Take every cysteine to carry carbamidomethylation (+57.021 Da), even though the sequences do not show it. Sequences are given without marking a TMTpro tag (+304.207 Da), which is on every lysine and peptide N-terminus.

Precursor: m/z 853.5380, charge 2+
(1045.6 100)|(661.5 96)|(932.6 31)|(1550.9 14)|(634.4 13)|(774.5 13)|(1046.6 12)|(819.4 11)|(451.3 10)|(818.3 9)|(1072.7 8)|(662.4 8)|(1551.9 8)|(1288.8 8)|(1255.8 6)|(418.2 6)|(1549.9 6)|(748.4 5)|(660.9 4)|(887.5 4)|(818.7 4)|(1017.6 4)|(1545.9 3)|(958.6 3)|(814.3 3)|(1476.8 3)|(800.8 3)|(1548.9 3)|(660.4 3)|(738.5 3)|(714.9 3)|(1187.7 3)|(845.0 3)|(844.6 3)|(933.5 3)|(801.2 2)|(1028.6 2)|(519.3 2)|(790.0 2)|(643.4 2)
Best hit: ITDNALIPLK
Reliability: near certain, 99%
Modifications: only the fixed ones
Calculated mass: 1705.0635 Da
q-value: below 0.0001
Measured neutral mass: 1705.061 Da
Order not fixed by the main ion series: P8-L9
Labelled peaks: 451.3 = y1; 661.5 = y3; 774.5 = y4; 887.5 = y5; 958.6 = y6; 1072.7 = y7; 1187.7 = y8; 1288.8 = y9; 418.2 = b1; 519.3 = b2; 634.4 = b3; 748.4 = b4; 819.4 = b5; 932.6 = b6; 1045.6 = b7; 1255.8 = b9; 643.4 = y3-H2O; 1028.6 = b7-NH3; 1017.6 = a7; 844.6 = parent-H2O²⁺; 662.4 = y3 isotope; 933.5 = b6 isotope; 1046.6 = b7 isotope

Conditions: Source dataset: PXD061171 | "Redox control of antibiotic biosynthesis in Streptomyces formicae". Species of origin: Streptomyces formicae. Conditions of this sample: material: whole-cell biomass; medium: SFM agar; time: 5 days growth. Proteolytic enzyme: trypsin. Measured on Orbitrap Eclipse (CID). Fragment masses are of low resolution, good to about 0.5 m/z.